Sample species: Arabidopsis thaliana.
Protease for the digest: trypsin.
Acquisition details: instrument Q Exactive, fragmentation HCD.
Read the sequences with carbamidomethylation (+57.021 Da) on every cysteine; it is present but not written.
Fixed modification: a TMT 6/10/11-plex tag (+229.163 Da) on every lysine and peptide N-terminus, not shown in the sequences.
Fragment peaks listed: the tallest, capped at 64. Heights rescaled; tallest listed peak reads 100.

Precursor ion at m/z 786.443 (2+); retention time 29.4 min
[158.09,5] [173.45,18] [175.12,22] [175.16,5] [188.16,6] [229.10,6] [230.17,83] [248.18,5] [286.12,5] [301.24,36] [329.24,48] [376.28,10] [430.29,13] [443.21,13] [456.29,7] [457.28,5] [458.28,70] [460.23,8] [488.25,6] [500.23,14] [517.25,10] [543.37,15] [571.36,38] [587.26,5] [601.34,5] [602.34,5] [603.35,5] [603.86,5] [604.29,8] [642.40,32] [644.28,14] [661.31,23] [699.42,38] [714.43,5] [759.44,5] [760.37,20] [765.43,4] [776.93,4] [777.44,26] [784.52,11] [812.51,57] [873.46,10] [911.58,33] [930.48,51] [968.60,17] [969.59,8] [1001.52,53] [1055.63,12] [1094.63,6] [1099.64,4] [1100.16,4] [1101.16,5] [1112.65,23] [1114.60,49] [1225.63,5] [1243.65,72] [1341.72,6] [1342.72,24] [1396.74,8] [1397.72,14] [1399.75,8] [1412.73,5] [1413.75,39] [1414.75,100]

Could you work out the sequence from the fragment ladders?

Taking the precursor at m/z 786.443 with its charge of 2+, we get a neutral mass of 1570.871 Da.

y ions in order from the C-terminus, measured from water plus a proton (19.018):
y1 175.12: +156.10 = R
y(n) 460.23: +285.11 = a gap (residues unknown)
y(n) 517.25: +57.02 = G
y(n) 604.29: +87.04 = S
y(n) 661.31: +57.02 = G
y(n) 760.37: +99.06 = V
y(n) 873.46: +113.09 = L/I
y(n) 930.48: +57.02 = G
y(n) 1001.52: +71.04 = A
y(n) 1114.60: +113.08 = L/I
y(n) 1243.65: +129.05 = E
Going from the last y ion to the whole peptide (MH+): 328.23 = V with the terminal +229.16

With a proton (1.007) as the starting point, the b ladder from the N-terminus reads:
b1 329.24: +328.23 = V with the terminal +229.16
b2 458.28: +129.04 = E
b3 571.36: +113.08 = L/I
b4 642.40: +71.04 = A
b5 699.42: +57.02 = G
b6 812.51: +113.09 = L/I
b7 911.58: +99.07 = V
b8 968.60: +57.02 = G
b9 1055.63: +87.03 = S
b10 1112.65: +57.02 = G

Combined: VELAGLVGSG[285.11]R. These steps give only the mass of each gap. L = Leu or Ile.

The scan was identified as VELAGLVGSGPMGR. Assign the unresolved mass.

285.11 = PMG (calculated 285.115)
Total: 1570.870 Da calculated, 1570.871 Da from the precursor.

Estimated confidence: very strong, 99%
Assigned peaks: 175.12 y1+; 460.23 y4+; 517.25 y5+; 604.29 y6+; 661.31 y7+; 760.37 y8+; 873.46 y9+; 930.48 y10+; 1001.52 y11+; 1114.60 y12+; 1243.65 y13+; 329.24 b1+; 458.28 b2+; 571.36 b3+; 642.40 b4+; 699.42 b5+; 812.51 b6+; 911.58 b7+; 968.60 b8+; 1055.63 b9+; 1112.65 b10+; 158.09 y1-NH3+; 443.21 y4-NH3+; 500.23 y5-NH3+; 587.26 y6-NH3+; 644.28 y7-NH3+; 1225.63 y13-H2O+; 301.24 a1+; 430.29 a2+; 543.37 a3+; 777.44 p-H2O++; 229.10 int(PM); 286.12 int(GPM); 230.17 tag ion